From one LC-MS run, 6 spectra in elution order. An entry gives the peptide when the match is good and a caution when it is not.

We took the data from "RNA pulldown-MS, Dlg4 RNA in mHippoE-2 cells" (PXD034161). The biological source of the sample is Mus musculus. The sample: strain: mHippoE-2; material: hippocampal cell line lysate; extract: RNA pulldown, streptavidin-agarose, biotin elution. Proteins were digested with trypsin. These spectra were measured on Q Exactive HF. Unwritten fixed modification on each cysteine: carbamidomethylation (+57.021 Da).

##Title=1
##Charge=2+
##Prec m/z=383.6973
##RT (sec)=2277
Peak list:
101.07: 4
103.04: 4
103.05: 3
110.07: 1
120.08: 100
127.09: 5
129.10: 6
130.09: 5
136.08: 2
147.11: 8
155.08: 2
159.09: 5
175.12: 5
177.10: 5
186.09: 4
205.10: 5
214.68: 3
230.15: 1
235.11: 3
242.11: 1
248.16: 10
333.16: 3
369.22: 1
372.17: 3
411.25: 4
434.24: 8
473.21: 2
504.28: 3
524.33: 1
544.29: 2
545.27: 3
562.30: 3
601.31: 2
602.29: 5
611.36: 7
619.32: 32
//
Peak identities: no assignments
Proposed peptides: no peptide assigned
Measured neutral mass: 765.380 Da

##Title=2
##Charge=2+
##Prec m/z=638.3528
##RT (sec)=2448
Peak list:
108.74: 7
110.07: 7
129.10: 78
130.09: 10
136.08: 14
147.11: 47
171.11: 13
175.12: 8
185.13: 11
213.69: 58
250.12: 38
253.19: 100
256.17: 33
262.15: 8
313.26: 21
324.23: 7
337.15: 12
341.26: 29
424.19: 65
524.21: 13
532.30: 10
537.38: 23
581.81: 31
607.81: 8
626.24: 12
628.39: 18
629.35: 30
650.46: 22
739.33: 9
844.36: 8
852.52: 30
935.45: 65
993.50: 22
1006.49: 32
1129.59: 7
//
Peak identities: y1-H2O at 129.10; y1-NH3 at 130.09; y1 at 147.11; a3 at 313.26; b3-NH3 at 324.23; b3 at 341.26; precursor-H2O^2+ at 629.35; y9 at 935.45; b11 at 1129.59
Proposed peptides:
1. KVLEM(+15.99)LPGSASK (confidence 0.30)
2. another sequence or form (confidence 0.70)
Measured neutral mass: 1274.691 Da

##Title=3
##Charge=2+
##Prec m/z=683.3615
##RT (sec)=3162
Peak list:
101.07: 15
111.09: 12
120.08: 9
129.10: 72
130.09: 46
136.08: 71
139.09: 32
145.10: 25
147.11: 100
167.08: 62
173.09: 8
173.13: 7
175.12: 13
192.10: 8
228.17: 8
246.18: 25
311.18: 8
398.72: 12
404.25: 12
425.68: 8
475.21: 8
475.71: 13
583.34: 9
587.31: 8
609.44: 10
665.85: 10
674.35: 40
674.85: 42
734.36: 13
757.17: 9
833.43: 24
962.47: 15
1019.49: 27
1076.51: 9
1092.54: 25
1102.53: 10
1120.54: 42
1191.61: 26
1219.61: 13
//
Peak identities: no assignments
Proposed peptides: no peptide assigned
Measured neutral mass: 1364.708 Da

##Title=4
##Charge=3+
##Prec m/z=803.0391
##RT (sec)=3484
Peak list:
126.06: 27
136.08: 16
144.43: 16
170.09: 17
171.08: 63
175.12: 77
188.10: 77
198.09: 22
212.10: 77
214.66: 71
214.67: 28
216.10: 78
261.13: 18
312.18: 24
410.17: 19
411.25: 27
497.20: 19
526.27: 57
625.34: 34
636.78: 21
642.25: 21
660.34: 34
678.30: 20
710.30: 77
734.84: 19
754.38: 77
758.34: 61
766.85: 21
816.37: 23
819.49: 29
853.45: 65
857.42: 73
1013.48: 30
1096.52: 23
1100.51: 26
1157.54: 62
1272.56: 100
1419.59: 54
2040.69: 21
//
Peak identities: no assignments
Proposed peptides: no confident match
Measured neutral mass: 2406.095 Da

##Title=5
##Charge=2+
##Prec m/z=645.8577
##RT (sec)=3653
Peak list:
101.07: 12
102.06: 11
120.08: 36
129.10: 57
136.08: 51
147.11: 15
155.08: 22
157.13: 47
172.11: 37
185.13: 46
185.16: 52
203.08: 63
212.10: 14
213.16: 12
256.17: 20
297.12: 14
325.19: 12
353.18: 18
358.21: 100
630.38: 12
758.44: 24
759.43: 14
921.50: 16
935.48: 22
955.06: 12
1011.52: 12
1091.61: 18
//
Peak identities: a1 at 101.07; y1-H2O at 129.10; immonium Y at 136.08; y1 at 147.11; a2 at 172.11; internal LPN at 325.19; b4-NH3 at 353.18; y3 at 358.21; y7 at 758.44; y8 at 921.50; y10 at 1091.61
Proposed peptides:
1. QAGLYSISLPNK (confidence 0.90)
Mods: none
Mass error: +2.2 ppm
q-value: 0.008
Protein: Very-long-chain (3R)-3-hydroxyacyl-CoA dehydratase 2 (Hacd2, Q9D3B1)
Measured neutral mass: 1289.701 Da

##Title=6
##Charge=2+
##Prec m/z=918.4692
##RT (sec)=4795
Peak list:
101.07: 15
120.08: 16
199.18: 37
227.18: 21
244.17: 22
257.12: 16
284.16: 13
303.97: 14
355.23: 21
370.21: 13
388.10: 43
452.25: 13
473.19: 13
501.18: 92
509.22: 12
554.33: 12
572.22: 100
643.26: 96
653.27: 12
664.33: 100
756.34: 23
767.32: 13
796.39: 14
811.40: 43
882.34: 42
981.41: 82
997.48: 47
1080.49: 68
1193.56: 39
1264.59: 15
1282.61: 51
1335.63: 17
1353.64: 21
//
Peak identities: no assignments
Proposed peptides: unknown
Measured neutral mass: 1834.924 Da